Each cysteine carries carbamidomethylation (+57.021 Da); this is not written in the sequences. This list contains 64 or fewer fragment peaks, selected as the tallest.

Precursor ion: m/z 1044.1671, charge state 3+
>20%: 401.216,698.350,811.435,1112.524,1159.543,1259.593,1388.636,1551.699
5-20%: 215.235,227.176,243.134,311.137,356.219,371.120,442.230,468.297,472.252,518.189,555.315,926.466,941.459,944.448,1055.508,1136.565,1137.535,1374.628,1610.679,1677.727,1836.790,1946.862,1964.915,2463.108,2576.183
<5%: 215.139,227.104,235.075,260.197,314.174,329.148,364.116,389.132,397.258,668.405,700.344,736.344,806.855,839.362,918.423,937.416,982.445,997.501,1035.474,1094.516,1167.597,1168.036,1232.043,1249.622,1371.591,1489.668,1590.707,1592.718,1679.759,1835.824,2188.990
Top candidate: LLEAQLEEQLQSASTDSQSQSEEMAHLK
Conf.: near certain
Mods: none
Precursor mass error: +0.7 ppm
Intensity explained: 29%
Protein match: Ribosome-binding protein 1a (rrbp1a, B8A4D7)
Residues: 1136-1163
Protein's organism: Danio rerio
Precursor neutral mass: 3129.479 Da
Labelled peaks: 1159.543 [y10], 227.176 [b2], 2576.183 [y23], 926.466 [b8], 1374.628 [y12], 1677.727 [y15], 944.448 [y8], 2463.108 [y22], 356.219 [b3], 442.230 [LEAQ internal], 555.315 [b5], 1946.862 [y18-NH3], 468.297 [y4], 311.137 [EAQ-H2O internal], 668.405 [b6], 1232.043 [y22²⁺], 1489.668 [y13], 329.148 [EAQ internal], 1590.707 [y14], 839.362 [y15²⁺], 1835.824 [y17], 397.258 [y3], 982.445 [y18²⁺], 260.197 [y2], 918.423 [y17²⁺], 314.174 [LEA internal], 1094.516 [y20-NH3²⁺]

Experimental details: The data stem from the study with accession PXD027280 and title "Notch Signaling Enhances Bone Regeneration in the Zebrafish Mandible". Biological source: Danio rerio. Conditions of this sample: material: regenerating mandible tissue. Proteins were subjected to digestion with trypsin. These spectra were measured on Q Exactive HF. Where isotope peaks gave a fragment's charge, it was converted to its singly charged m/z.